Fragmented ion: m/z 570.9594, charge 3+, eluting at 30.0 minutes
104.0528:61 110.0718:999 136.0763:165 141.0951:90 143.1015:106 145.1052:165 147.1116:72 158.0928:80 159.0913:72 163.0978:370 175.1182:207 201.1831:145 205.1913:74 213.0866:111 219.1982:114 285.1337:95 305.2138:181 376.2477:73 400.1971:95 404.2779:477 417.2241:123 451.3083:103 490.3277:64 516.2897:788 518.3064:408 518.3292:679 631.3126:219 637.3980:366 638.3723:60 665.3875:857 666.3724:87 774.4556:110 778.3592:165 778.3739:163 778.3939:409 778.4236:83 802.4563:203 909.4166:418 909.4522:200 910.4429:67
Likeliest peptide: [iTRAQ8plex]-VNFHMFDVGGQR (99%)
Formula: C69[13C]7H115N22[15N]O20S | Calculated monoisotopic mass: 1709.8615 Da | Share of listed intensity explained: 69% | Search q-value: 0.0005 | Protein match: G protein subunit alpha L (GNAL, A0ABI7WAI8) | Protein positions: 278-289 | Neutral mass: 1709.856 Da | Stretches of unproven order: G9-Q11
Assigned peaks: 104.0528 [M immonium], 110.0718 [H immonium], 158.0928 [y1-17], 175.1182 [y1], 285.1337 [FH internal], 305.2138 [tag ion], 400.1971 [y4-17], 404.2779 [b1], 417.2241 [y4], 490.3277 [a2], 516.2897 [y5], 518.3292 [b2], 631.3126 [y6], 637.3980 [a3], 665.3875 [b3], 774.4556 [a4], 778.3939 [y7], 802.4563 [b4], 909.4166 [y8]

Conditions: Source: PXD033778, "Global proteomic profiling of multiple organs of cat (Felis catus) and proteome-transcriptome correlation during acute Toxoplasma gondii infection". organism=Felis catus. Sample details: time: 7 days post-infection. enzyme=trypsin. Mass spectrometer used: TripleTOF 5600.